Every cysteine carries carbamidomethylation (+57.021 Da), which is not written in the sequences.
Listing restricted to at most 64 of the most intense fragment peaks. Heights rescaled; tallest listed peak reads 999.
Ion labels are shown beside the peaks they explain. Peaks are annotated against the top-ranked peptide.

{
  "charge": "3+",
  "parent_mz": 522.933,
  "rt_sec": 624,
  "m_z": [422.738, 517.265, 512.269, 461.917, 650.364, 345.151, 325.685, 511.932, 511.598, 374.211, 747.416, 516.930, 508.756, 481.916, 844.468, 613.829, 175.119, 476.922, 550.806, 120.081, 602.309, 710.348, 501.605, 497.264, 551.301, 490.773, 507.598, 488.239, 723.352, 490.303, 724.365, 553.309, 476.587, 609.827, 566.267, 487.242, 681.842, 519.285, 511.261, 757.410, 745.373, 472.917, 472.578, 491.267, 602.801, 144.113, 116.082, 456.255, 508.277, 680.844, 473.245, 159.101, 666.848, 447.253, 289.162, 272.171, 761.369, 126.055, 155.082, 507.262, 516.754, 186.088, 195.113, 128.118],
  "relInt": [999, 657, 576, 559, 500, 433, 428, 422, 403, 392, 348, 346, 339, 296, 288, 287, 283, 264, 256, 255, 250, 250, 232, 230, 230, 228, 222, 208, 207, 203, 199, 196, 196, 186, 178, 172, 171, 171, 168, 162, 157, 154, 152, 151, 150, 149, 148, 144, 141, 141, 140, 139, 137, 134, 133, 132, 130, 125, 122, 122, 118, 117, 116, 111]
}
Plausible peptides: no confident match
Measured neutral mass: 1565.777 Da

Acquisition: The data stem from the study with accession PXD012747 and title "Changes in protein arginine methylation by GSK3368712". Biological source: Homo sapiens. Protease: trypsin. Fragmentation by HCD.